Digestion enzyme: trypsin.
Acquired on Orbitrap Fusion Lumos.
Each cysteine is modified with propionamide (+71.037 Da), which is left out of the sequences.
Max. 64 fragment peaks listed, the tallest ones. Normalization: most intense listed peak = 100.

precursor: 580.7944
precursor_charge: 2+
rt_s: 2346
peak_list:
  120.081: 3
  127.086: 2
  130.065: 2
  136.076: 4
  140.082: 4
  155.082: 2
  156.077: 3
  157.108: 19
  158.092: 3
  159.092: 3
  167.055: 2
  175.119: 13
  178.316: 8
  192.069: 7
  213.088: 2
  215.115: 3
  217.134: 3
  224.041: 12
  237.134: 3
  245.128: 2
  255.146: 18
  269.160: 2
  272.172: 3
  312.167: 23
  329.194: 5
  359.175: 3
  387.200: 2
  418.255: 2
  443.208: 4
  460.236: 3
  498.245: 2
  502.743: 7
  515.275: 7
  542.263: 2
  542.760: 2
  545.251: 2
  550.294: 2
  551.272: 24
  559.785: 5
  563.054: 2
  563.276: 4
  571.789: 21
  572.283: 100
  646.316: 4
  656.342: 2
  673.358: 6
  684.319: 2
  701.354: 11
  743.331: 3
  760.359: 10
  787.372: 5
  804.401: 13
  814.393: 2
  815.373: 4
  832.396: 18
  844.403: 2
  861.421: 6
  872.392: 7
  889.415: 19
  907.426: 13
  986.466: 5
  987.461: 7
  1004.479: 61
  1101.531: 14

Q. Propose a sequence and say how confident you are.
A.
* RPFNWMGPR | confident, 99%

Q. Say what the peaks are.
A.
120.081 → Imm-F
127.086 → internal GP-CO
155.082 → internal GP
157.108 → y1-H2O
158.092 → y1-NH3
159.092 → Imm-W
175.119 → y1
217.134 → internal PF-CO
237.134 → b2-NH3
245.128 → internal PF
255.146 → y2-NH3
272.172 → y2
312.167 → y3-NH3
329.194 → y3
359.175 → internal PFN
443.208 → y4-NH3
460.236 → y4
498.245 → b4-NH3
502.743 → y8++
515.275 → b4
545.251 → internal PFNW
571.789 → prec-H2O++
572.283 → prec-NH3++
646.316 → y5
673.358 → a5
701.354 → b5
743.331 → y6-NH3
760.359 → y6
804.401 → a6
815.373 → b6-NH3
832.396 → b6
861.421 → a7
872.392 → b7-NH3
889.415 → b7
907.426 → y7
986.466 → b8
987.461 → y8-NH3
1004.479 → y8

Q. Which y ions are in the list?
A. y1, y2, y3, y4, y5, y6, y7 and y8.

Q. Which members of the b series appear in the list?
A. b4, b5, b6, b7 and b8.

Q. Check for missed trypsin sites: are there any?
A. No missed sites.

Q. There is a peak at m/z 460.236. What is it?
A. m/z 460.236, ion y4, the last 4 residues (MGPR), charge 1+.